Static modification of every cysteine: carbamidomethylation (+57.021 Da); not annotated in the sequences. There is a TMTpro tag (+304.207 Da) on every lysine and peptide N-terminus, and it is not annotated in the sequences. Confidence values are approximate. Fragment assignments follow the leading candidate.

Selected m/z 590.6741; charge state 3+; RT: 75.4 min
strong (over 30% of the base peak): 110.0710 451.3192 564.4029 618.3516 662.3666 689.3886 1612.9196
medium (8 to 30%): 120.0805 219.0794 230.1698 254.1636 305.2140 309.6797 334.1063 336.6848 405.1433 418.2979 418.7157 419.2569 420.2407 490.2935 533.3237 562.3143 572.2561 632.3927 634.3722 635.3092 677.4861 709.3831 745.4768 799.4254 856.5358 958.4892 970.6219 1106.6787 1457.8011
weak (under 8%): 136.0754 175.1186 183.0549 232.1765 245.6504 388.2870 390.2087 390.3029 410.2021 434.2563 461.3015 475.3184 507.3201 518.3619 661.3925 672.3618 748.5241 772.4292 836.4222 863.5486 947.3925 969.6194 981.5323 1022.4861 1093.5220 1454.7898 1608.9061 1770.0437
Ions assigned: 305.2140 = cleaved tag | 334.1063 = int(M[Oxidation]AD) | 405.1433 = int(AM[Oxidation]AD) | 419.2569 = b(1) | 451.3192 = y(1) | 490.2935 = b(2) | 564.4029 = y(2) | 618.3516 = b(3) | 661.3925 = a(4) | 672.3618 = b(4)-NH3 | 677.4861 = y(3) | 689.3886 = b(4) | 748.5241 = y(4) | 772.4292 = b(5)-CH4SO | 836.4222 = b(5) | 863.5486 = y(5) | 958.4892 = b(7)-CH4SO | 1022.4861 = b(7) | 1093.5220 = b(8)
Peptide: NAQAM[Oxidation]ADALLK (99%)
Modifications: oxidation on M5
Molecular formula: C64[13C]14H134N16[15N]4O23S
Calculated mass: 1769.0003 Da
Intensity explained: 45%
From protein: Serine hydroxymethyltransferase, mitochondrial (Shmt2, Q9CZN7)
Residues: 357-367
Precursor neutral mass: 1769.000 Da
Order taken from the database: none
Another precursor seems to contribute: LVDLEEEGTSQSR [z=3] - 175.1186 = y(1) | 390.2087 = y(3) | 632.3927 = b(3) | 635.3092 = y(6) | 745.4768 = b(4)

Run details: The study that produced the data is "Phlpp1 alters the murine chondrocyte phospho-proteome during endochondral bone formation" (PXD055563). The sample comes from Mus musculus. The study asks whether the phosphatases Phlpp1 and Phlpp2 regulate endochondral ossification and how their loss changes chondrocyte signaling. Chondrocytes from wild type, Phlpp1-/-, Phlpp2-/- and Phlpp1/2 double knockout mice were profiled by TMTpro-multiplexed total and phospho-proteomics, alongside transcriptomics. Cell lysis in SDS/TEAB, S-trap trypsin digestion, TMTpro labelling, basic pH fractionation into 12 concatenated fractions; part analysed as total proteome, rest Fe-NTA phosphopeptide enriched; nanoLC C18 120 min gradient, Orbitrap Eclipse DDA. Experimental condition: material: chondrocytes; extract: total protein (unenriched); fraction: 04. Protease: trypsin.